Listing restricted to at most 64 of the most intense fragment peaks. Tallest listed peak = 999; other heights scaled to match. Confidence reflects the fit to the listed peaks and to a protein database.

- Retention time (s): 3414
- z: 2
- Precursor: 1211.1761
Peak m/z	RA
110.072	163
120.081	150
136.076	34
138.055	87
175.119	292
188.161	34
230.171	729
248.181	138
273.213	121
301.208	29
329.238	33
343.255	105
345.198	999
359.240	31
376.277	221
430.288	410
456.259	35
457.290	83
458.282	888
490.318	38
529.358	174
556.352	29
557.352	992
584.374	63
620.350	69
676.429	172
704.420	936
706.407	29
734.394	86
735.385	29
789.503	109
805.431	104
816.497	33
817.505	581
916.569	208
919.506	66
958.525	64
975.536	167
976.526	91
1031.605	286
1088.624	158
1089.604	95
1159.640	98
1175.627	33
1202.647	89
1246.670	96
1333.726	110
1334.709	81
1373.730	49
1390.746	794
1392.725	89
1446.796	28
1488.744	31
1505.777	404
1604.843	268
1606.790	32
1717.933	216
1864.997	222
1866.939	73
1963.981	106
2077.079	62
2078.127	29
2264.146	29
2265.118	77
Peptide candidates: {"[+229.1629]-DIVFLVDGSSALGLANFNAIR": "99%"}
Theoretical neutral mass: 2420.3266 Da; Precursor mass error: +4.5 ppm; Share of listed intensity explained: 79%; Bonds covered: 15 of 20; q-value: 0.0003; From protein: Collagen alpha-3(VI) chain (COL6A3, P12111); Species: Homo sapiens; Residues the ladder does not order: S9-A11, G13-L14, F17-N18, A19-I20
Ions assigned:
mz,ion
175.119,y1 +R
359.240,y3 +AI
620.350,y5 +FN
734.394,y6 +N
805.431,y7 +A
975.536,y9 +GL
1390.746,y14
1505.777,y15 +D
1604.843,y16 +V
1717.933,y17 +L
1864.997,y18 +F
345.198,b1 +[+229.1629]-D
458.282,b2 +I
557.352,b3 +V
704.420,b4 +F
817.505,b5 +L
916.569,b6 +V
1031.605,b7 +D
1088.624,b8 +G
1333.726,b11 +SSA
1446.796,b12 +L
456.259,y4-NH3
1373.730,y14-NH3
1488.744,y15-NH3
430.288,a2
529.358,a3
676.429,a4
1202.647,precursor-NH3^2+
120.081,imm F
230.171,cleaved tag

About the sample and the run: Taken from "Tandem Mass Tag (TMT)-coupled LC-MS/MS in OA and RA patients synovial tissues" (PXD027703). In terms of species, the sample is from Homo sapiens. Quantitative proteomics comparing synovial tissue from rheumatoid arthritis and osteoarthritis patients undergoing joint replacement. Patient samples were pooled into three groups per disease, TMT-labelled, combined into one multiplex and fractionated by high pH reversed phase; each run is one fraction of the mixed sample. Conditions of this sample: run type: fraction series; material: synovial tissue; mixed groups: rheumatoid arthritis pools and osteoarthritis pools; extract: high pH reversed-phase peptide fraction. Digestion of the proteins employed trypsin. Tandem mass spectra were obtained on Q Exactive by means of HCD fragmentation.